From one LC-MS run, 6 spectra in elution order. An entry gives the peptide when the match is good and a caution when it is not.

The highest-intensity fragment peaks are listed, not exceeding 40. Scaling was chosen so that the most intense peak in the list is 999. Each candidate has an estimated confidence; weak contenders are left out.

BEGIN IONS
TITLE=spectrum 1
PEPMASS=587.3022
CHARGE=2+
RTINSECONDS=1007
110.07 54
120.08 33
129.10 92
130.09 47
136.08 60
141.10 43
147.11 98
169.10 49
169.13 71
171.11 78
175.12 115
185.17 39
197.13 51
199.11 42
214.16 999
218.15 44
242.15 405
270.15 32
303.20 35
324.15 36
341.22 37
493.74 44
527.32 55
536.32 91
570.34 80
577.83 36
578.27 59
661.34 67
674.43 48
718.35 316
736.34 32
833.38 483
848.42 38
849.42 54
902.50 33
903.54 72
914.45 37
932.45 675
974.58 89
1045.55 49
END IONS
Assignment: [Carbamidomethyl]-ALVDGPC[Carbamidomethyl]TGVK - 60%; else another sequence or form - 40%
Fragment matches: 214.16 a2, 932.45 y9, 833.38 y8, 242.15 b2, 718.35 y7, 147.11 y1, 129.10 y1-H2O, 661.34 y6, 130.09 y1-NH3, 914.45 y9-H2O, 341.22 b3, 303.20 y3

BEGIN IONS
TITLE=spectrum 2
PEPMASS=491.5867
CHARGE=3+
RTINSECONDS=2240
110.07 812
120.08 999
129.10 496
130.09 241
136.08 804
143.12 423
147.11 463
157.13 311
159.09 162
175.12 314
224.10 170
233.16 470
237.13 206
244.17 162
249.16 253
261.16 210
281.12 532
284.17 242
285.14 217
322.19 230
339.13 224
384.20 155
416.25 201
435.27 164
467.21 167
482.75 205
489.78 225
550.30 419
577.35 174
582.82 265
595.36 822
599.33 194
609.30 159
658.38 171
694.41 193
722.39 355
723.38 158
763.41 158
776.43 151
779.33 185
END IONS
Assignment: GD[Dehydrated]GPWFHVPTIHK - 85%; else another sequence or form - 15%
Modified residues: dehydration on D2
Fragment matches: 120.08 immonium F, 595.36 y5, 110.07 immonium H, 129.10 y1-H2O, 147.11 y1, 582.82 y9(2+), 284.17 y2, 130.09 y1-NH3, 489.78 y8(2+), 416.25 y7(2+), 779.33 b7, 577.35 y5-H2O, 159.09 immonium W, 384.20 internal FHV

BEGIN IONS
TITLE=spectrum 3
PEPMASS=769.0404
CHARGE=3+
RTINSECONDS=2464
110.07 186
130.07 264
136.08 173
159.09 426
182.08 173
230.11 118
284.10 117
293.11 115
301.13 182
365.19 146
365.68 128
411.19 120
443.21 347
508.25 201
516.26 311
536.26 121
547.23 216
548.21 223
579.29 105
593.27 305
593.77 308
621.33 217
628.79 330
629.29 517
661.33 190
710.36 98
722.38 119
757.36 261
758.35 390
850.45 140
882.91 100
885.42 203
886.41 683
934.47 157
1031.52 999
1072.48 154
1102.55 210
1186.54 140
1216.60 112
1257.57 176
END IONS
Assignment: QPDSHPIQWNAPSSVHITQY - 90%
Modified residues: none | Cleavage: one end was not made by the enzyme
Fragment matches: 1031.52 y9, 886.41 b8-NH3, 629.29 b11-NH3(2+), 159.09 immonium W, 758.35 b7-NH3, 443.21 b8-H2O(2+), 628.79 b11-H2O(2+), 516.26 y9(2+), 593.77 b10-NH3(2+), 757.36 b7-H2O, 548.21 b5-NH3, 621.33 internal PSSVHI, 547.23 b5-H2O, 1102.55 y10, 885.42 b8-H2O, 508.25 internal PSSVH, 661.33 y5, 110.07 immonium H, 301.13 internal WN, 1257.57 b11-NH3, 136.08 immonium Y, 182.08 y1, 934.47 y8, 1072.48 b9-NH3, 1186.54 b10-NH3, 536.26 b9-H2O(2+), 411.19 y3, 230.11 internal TQ, 293.11 y2-NH3, 1216.60 y11, 882.91 b16-NH3(2+), 710.36 internal PIQWNA

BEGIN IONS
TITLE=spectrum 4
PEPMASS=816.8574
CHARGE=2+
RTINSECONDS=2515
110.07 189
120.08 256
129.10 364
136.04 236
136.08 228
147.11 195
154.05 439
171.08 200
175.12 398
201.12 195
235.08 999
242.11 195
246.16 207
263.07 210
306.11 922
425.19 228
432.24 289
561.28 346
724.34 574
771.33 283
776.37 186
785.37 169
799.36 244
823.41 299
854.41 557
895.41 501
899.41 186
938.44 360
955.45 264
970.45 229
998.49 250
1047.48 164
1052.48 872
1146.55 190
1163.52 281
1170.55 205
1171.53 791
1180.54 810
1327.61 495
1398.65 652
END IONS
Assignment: SM[Oxidation]AFQNDVYEWAR - 99%
Modified residues: oxidation on M2 | Cleavage: one end was not made by the enzyme
Fragment matches: 235.08 b2, 306.11 b3, 1052.48 y8, 1180.54 y9, 1398.65 y11, 724.34 y5, 1327.61 y10, 175.12 y1, 938.44 y7, 561.28 y4, 823.41 y6, 432.24 y3, 1163.52 y9-NH3, 120.08 immonium F, 136.08 immonium Y, 246.16 y2, 171.08 b2-CH4SO, 242.11 b3-CH4SO

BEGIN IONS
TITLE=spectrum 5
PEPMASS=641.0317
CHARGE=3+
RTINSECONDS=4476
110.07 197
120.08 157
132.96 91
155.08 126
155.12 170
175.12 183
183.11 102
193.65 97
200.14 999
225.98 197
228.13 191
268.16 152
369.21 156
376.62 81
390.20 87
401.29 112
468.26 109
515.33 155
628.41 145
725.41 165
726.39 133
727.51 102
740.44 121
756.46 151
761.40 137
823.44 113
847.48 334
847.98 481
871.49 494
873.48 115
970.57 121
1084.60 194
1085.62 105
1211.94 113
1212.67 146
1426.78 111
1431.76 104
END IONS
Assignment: NIPGITLQNVN[Deamidated]QLNLLR - 98%
Modified residues: deamidation on N11
Fragment matches: 200.14 a2, 871.49 y7, 847.98 y15(2+) 13C, 847.48 y15(2+), 1084.60 y9, 228.13 b2, 175.12 y1, 369.21 internal PGIT, 515.33 y4, 268.16 internal IPG, 756.46 y6, 1212.67 y10, 628.41 y5, 155.08 internal PG, 970.57 y8, 401.29 y3, 1426.78 y12

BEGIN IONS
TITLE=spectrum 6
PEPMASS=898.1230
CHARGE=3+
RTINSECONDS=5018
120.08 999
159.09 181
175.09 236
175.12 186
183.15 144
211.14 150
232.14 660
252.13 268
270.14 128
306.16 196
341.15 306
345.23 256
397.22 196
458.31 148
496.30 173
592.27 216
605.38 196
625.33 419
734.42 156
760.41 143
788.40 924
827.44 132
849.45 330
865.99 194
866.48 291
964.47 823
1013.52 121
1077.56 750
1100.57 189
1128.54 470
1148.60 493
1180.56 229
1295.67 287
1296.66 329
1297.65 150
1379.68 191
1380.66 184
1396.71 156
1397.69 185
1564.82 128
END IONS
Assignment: PLWVEYPQDPATFALDDEFLIGR - 90%
Modified residues: none
Fragment matches: 120.08 immonium F, 788.40 b6, 964.47 y8, 1077.56 y9, 232.14 y2, 1148.60 y10, 1128.54 b9, 625.33 b5, 849.45 y7, 1296.66 y11 13C, 341.15 internal PQD, 1295.67 y11, 252.13 internal PAT-H2O, 345.23 y3, 397.22 b3, 605.38 y5, 1379.68 b12-H2O, 175.12 y1, 1397.69 b12, 1380.66 b12-NH3, 159.09 immonium W, 496.30 b4, 734.42 y6, 1396.71 y12, 211.14 b2, 458.31 y4, 183.15 a2, 760.41 a6, 270.14 internal PAT, 1564.82 y14, 1013.52 b8

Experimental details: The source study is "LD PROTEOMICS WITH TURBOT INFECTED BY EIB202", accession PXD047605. Species sampled: Scophthalmus maximus. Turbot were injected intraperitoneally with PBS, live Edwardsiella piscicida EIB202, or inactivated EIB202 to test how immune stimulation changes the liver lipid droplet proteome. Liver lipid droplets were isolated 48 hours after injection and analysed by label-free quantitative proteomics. Liver homogenised in sucrose buffer, lipid droplets purified by ultracentrifugation and washing, proteins extracted; 4D label-free LC-MS/MS on Q Exactive HF. Experimental condition: material: liver lipid droplets; time: 48 hours post-injection; treatment: PBS injection (control). The proteins were cleaved with trypsin. Setup: Q Exactive HF, HCD.